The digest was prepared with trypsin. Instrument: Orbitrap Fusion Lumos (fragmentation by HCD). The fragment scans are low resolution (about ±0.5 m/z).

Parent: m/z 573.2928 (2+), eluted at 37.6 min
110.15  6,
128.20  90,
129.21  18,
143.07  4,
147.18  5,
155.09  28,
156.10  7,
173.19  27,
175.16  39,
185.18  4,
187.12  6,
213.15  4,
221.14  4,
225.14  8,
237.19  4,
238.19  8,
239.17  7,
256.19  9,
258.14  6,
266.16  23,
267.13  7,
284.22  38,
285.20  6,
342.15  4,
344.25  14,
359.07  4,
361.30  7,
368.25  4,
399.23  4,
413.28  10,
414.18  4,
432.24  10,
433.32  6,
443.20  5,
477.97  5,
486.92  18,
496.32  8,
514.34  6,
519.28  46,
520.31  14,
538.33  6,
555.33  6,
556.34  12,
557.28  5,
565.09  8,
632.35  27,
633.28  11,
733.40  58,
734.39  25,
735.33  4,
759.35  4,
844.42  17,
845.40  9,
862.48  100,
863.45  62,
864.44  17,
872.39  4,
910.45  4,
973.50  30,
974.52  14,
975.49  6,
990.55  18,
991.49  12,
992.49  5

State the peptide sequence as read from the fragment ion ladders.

For precursor m/z 573.2928 and charge 2+: neutral mass 1144.571 Da.

y series | from C-terminus | start H2O + H+ (19.018):
y1 175.16: +156.14 = R
y? 361.30: +186.14 = maybe W, or A + D, or E + G, or S + V; order not shown
y? 432.24: +70.94 = A
y? 519.28: +87.04 = S
y? 632.35: +113.07 = L/I
y? 733.40: +101.05 = T
y? 862.48: +129.08 = E
y? 990.55: +128.07 = K/Q
MH+ exceeds the last y ion by 155.03, corresponding to an unresolved gap

b fragments, read from the N-terminus, starting with one proton (1.007):
b? 156.10: +155.09 = an unresolved gap
b? 284.22: +128.12 = K/Q
b? 413.28: +129.06 = E
b? 514.34: +101.06 = T

What the steps support is [155.09 Da](K/Q)ETLSA[186.14 Da]R; they leave the rest open. I and L are not distinguished.

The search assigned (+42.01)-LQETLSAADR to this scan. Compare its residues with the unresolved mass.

155.09 = (+42.01)-L (calculated 155.095)
186.14 = AD (calculated 186.064)
The peptide's calculated mass is 1144.572 Da.

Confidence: 85%
Fragment matches: y8 at 862.48, a1 at 128.20, y8 isotope at 863.45, y7 at 733.40, y5 at 519.28, y1 at 175.16, b2 at 284.22, y9-NH3 at 973.50, y6 at 632.35, y7 isotope at 734.39, b2-H2O at 266.16, y9 at 990.55, y9-H2O++ at 486.92, y8-H2O at 844.42, y3-NH3 at 344.25, y9-NH3 isotope at 974.52, y5 isotope at 520.31, y9 isotope at 991.49, y6 isotope at 633.28, b3 at 413.28, y4 at 432.24, a2 at 256.19, b4-H2O at 496.32, b1 at 156.10, y3 at 361.30, b4 at 514.34